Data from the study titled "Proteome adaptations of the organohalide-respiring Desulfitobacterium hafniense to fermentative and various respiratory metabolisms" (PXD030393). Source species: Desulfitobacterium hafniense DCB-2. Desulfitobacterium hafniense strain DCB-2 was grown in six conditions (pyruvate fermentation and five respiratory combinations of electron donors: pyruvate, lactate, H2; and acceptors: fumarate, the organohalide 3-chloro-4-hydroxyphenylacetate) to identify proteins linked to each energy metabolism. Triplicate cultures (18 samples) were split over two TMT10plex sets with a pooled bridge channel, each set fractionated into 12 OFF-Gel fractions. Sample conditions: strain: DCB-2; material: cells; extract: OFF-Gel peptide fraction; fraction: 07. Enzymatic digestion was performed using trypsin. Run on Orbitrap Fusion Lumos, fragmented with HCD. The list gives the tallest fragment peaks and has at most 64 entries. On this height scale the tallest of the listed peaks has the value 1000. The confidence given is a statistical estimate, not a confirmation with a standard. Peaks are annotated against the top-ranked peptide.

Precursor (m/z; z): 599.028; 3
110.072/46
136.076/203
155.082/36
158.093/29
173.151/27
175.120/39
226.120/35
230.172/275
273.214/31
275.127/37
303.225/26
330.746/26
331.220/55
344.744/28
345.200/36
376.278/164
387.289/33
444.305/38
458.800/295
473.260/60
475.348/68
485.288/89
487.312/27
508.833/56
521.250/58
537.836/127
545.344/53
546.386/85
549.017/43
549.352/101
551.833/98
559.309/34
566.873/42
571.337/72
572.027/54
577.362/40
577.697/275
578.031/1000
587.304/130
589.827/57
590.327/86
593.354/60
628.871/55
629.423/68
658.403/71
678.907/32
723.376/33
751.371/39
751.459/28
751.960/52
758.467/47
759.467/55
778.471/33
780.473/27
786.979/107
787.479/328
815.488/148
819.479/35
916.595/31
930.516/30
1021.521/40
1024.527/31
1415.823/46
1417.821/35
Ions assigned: 376.278 = y1 +K[TMT6plex], 475.348 = y2 +V, 546.386 = y3 +A, 331.220 = b1 +[TMT6plex]-T, 344.744 = b2++ +K[TMT6plex], 916.595 = b4 +LD, 458.800 = b4++, 487.312 = b5++ +G, 551.833 = b6++ +E, 629.423 = y4-CH4SO, 758.467 = y5-CH4SO, 815.488 = y6-CH4SO, 930.516 = y7-CH4SO, 303.225 = a1, 577.697 = precursor-CH4SO+++, 593.354 = precursor-NH3+++, 230.172 = whole tag
Candidates, best first: {"[TMT6plex]-TK[TMT6plex]LDGEM[Oxidation]AVK[TMT6plex]": "near certain, 99%"}
Protein match: dTDP-4-dehydrorhamnose reductase (Dhaf_4467, B8FVR8) | Protein positions: 128-137 | Taxon: Desulfitobacterium hafniense | Observed mass: 1794.062 Da | Order taken from the database: L3-D4